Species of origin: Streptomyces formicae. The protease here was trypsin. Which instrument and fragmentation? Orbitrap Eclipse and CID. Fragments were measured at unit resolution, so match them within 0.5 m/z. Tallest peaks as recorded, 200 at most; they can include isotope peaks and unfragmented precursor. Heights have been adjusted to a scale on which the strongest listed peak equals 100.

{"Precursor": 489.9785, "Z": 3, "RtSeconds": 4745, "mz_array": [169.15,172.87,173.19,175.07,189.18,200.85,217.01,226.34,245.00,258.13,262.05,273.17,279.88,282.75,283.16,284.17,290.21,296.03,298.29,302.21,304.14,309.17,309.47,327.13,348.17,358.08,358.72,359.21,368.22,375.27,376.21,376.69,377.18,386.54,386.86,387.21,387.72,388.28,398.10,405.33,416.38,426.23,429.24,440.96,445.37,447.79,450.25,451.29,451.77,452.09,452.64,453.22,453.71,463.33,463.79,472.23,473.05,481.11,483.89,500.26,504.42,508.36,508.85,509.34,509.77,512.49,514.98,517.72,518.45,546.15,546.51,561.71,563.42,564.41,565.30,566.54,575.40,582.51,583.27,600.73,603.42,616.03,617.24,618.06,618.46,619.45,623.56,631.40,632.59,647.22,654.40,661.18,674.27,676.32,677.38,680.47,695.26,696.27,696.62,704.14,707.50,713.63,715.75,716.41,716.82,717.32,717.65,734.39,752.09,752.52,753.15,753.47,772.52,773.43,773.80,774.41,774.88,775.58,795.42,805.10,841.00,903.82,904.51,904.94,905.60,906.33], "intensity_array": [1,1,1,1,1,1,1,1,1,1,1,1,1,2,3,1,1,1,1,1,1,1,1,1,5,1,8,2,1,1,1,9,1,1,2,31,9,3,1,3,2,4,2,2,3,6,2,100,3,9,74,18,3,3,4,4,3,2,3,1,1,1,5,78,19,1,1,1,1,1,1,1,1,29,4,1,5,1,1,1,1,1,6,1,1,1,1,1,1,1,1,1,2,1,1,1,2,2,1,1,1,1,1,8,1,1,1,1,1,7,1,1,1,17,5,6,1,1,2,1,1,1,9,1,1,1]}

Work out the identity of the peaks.
451.29: y1, 564.41: y2, 282.75: y2^2+, 752.52: y4, 376.69: y4^2+, 426.23: y5^2+, 617.24: b3, 716.41: b4, 358.72: b4^2+, 773.43: b5, 387.21: b5^2+, 904.51: b6, 452.64: b6^2+, 509.34: b7^2+, 565.30: y2 M+1, 618.06: b3 M+1

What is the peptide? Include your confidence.
(+304.21)-AQLVGMLK(+304.21)
Probability correct: 99%
Close rivals: nothing close